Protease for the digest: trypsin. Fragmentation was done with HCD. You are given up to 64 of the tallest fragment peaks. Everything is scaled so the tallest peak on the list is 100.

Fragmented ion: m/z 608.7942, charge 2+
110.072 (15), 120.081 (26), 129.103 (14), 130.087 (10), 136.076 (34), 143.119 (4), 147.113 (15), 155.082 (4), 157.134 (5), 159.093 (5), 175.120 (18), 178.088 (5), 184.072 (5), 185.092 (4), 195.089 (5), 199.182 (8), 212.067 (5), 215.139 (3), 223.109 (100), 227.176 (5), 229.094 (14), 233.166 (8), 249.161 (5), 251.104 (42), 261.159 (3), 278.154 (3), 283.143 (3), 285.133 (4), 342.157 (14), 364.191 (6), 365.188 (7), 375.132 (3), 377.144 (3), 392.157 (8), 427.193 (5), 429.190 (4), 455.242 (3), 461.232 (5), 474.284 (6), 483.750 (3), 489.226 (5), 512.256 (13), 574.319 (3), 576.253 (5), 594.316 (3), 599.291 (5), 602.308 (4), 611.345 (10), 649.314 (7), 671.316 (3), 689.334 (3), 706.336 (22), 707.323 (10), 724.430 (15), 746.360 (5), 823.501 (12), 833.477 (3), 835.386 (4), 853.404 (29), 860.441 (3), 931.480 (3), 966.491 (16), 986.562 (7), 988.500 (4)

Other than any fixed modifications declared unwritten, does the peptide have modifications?
No, none to report.

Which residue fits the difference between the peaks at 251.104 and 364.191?
The observed gap, 113.087, agrees with the residue mass of leucine or isoleucine (L/I), 113.084.

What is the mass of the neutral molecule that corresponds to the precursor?
In daltons, 1215.574, from (m/z − 1.00728) × 2.

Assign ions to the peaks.
y1 +K at 147.113 | y2 +M at 278.154 | y3 +S at 365.188 | y4 +F at 512.256 | y5 +H at 649.314 | y6 +G at 706.336 | y7 +F at 853.404 | y8 +L at 966.491 | y8^2 at 483.750 | b2 +SY at 251.104 | b3 +L at 364.191 | y1-H2O at 129.103 | y1-NH3 at 130.087 | a2 at 223.109 | internal GH at 195.089 | internal LF-CO at 233.166 | internal LF at 261.159 | internal HF at 285.133 | internal FGH at 342.157 | internal GHFS at 429.190 | internal LFGH at 455.242 | internal FGHF at 489.226 | imm(H) at 110.072 | imm(F) at 120.081 | imm(Y) at 136.076

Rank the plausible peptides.
SYLFGHFSMK (0.99)

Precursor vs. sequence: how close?
Error in ppm: -0.7 (calculated m/z 608.7946).